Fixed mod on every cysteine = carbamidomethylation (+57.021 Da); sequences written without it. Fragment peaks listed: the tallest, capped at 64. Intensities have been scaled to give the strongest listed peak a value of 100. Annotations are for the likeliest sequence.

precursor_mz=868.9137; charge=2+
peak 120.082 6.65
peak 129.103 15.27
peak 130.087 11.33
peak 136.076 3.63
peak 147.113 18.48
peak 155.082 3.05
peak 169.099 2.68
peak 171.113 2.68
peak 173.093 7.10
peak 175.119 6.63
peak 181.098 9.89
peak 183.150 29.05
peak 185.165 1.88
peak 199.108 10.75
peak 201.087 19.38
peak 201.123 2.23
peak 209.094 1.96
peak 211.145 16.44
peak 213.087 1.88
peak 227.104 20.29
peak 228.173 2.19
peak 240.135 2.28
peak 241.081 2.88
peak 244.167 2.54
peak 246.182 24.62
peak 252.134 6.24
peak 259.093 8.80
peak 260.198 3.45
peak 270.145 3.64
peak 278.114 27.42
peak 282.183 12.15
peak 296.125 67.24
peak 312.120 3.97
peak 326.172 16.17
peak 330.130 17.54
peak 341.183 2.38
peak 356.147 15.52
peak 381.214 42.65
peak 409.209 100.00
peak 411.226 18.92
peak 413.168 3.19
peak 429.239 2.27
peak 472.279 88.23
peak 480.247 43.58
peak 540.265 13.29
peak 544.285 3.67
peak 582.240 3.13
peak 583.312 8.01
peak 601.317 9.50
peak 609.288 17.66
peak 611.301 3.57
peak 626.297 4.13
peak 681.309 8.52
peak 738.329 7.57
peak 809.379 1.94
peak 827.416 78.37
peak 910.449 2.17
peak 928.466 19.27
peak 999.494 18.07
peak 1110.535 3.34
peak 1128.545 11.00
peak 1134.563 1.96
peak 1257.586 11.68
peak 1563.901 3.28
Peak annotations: 147.113 y1, 246.182 y2, 472.279 y4, 601.317 y5, 827.416 y7, 928.466 y8, 999.494 y9, 1128.545 y10, 1257.586 y11, 296.125 b3, 409.209 b4, 480.247 b5, 609.288 b6, 738.329 b7, 129.103 y1-H2O, 130.087 y1-NH3, 228.173 y2-H2O, 583.312 y5-H2O, 910.449 y8-H2O, 1110.535 y10-H2O, 278.114 b3-H2O, 381.214 a4, 155.082 int AT-H2O, 171.113 int TP-CO, 173.093 int AT, 181.098 int TP-H2O, 183.150 int PL-CO, 199.108 int TP, 201.087 int AE, 209.094 int PE-H2O, 211.145 int PL, 227.104 int PE, 241.081 int EE-H2O, 252.134 int ATP-H2O, 259.093 int EE, 270.145 int ATP, 282.183 int PLA, 312.120 int AEE-H2O, 326.172 int PEV, 330.130 int AEE, 356.147 int PEE, 411.226 int PLAE, 540.265 int PLAEE, 582.240 int PEEPE, 611.301 int PLAEEA, 681.309 int PEEPEV
Top candidate: [-17.0265]-QSPLAEEATPEEPEVK
Conf.: 99%
Modifications: cyclisation to pyroglutamate on the N-terminus
Chemical formula: C75H117N17O30
Calculated mass: 1735.8152 Da
Protein match: Uncharacterized protein (SMACR_08204, A0A8S8ZES2)
Position in protein: 257-272
Species: Sordaria macrospora
Stretches of unproven order: Q1-P3, P10-E11, P13-E14

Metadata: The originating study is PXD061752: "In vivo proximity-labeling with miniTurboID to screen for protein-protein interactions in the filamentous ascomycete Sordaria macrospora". Species: Sordaria macrospora. Experimental condition: material: mycelium, biotin affinity-enriched proteins; medium: Biomalt maize medium. Digest: trypsin. Instrument for these spectra: Q Exactive HF. Multiply charged fragments may be listed at their singly charged m/z, since the data were charge-deconvoluted.